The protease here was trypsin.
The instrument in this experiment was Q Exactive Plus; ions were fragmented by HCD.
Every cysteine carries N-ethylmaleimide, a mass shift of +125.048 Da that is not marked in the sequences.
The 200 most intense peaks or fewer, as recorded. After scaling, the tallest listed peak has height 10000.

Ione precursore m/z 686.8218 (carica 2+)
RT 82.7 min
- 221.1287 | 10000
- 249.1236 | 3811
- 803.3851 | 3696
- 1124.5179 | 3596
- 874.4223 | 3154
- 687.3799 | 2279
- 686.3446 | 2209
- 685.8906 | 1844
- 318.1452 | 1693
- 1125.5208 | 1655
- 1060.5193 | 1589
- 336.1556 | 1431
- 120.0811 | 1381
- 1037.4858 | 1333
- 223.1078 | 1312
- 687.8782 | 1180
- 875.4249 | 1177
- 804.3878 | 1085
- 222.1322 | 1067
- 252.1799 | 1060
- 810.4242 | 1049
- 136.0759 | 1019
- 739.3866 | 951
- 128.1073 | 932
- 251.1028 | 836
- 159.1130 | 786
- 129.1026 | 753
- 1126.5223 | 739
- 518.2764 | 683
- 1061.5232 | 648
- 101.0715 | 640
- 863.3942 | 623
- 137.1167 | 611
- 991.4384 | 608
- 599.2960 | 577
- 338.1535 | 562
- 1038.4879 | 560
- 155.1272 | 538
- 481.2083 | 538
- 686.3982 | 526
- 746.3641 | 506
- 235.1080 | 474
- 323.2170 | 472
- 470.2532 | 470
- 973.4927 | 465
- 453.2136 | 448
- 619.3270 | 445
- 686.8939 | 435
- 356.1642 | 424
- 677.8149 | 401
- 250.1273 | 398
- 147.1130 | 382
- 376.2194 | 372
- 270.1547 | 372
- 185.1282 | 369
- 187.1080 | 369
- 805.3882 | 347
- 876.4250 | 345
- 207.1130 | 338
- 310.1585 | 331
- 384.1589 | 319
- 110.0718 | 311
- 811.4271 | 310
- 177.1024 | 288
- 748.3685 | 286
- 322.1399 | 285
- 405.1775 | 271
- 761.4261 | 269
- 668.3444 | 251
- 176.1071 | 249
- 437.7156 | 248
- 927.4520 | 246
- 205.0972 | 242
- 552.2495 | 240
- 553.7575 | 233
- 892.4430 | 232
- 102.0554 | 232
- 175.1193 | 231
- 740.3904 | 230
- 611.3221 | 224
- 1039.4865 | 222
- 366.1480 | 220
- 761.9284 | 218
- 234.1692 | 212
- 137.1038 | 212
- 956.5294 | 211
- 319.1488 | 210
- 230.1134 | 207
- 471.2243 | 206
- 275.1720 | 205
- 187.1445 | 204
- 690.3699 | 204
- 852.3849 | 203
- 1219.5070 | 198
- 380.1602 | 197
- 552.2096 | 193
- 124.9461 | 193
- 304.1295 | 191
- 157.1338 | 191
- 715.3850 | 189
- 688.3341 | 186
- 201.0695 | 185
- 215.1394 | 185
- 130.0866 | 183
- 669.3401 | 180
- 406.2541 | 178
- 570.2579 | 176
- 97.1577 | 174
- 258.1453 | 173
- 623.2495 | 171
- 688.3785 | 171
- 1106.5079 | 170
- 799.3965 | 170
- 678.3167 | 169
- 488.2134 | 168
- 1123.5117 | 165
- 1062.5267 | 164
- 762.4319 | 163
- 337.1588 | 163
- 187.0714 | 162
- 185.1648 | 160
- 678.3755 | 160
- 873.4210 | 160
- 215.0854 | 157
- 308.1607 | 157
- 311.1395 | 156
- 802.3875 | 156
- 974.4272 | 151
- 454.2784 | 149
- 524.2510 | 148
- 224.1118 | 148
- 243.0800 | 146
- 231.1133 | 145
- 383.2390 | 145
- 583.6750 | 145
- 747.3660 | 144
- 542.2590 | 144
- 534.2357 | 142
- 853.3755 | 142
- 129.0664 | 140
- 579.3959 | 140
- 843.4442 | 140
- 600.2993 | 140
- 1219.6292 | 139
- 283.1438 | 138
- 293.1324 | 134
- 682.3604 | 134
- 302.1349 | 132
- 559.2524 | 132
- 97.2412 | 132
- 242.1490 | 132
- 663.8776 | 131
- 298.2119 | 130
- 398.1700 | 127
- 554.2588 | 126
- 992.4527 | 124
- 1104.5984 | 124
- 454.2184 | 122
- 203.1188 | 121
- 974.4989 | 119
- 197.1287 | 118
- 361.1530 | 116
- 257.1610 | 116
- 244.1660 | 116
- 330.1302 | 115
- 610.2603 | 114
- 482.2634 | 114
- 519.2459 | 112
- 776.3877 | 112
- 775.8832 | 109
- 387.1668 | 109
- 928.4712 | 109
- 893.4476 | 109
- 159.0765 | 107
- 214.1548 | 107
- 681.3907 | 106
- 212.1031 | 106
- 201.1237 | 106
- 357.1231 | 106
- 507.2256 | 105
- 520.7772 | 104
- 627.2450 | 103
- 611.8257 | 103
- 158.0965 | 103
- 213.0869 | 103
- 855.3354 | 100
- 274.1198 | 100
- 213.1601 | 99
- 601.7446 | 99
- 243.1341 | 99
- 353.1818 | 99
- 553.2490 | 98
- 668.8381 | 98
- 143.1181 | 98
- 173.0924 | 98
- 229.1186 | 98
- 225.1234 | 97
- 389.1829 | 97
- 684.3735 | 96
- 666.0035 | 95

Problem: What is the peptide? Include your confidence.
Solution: TFSYAGFEM(ox)APK(+8) [99%]

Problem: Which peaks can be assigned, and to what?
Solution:
155.13 y1
252.18 y2
323.22 y3
470.25 y4
599.30 y5
746.36 y6
803.39 y7
874.42 y8
437.72 y8++
1037.49 y9
519.25 y9++
1124.52 y10
249.12 b2
336.16 b3
570.26 b5
137.12 y1-H2O
234.17 y2-H2O
406.25 y4-CH4SO
739.39 y7-CH4SO
810.42 y8-CH4SO
973.49 y9-CH4SO
1060.52 y10-CH4SO
1106.51 y10-H2O
553.76 y10-H2O++
231.11 b2-H2O
318.15 b3-H2O
481.21 b4-H2O
552.25 b5-H2O
221.13 a2
308.16 a3
542.26 a5
677.81 prec-H2O++
101.07 int(AG-CO)
129.07 int(AG)
177.10 int(GF-CO)
205.10 int(GF)
207.11 int(FS-CO)
223.11 int(SY-CO)
235.11 int(FS)
251.10 int(SY)
304.13 int(SYA-H2O)
322.14 int(SYA)
380.16 int(FSY-H2O)
398.17 int(FSY)
405.18 int(AGFE)
102.06 immonium E
120.08 immonium F
136.08 immonium Y
222.13 a2 13C
224.11 int(SY-CO) 13C
250.13 b2 13C
319.15 b3-H2O 13C
337.16 b3 13C
553.25 b5-H2O 13C
554.26 y10-H2O++ 13C
600.30 y5 13C
678.32 prec-H2O++ 13C
740.39 y7-CH4SO 13C
747.37 y6 13C
804.39 y7 13C
805.39 y7 13C2
811.43 y8-CH4SO 13C
875.42 y8 13C
876.43 y8 13C2
974.50 y9-CH4SO 13C
1038.49 y9 13C
1039.49 y9 13C2
1061.52 y10-CH4SO 13C
1062.53 y10-CH4SO 13C2
1125.52 y10 13C
1126.52 y10 13C2

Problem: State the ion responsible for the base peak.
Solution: m/z 221.1287 is due to a2, that is, the first 2 residues (TF), charge 1+, minus CO.

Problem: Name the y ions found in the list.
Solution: y1, y2, y3, y4, y5, y6, y7, y8, y9 and y10.

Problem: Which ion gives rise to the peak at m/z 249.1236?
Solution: Peak at m/z 249.1236, assigned b2: the first 2 residues (TF), charge 1+.

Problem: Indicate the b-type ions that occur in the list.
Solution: b2, b3 and b5.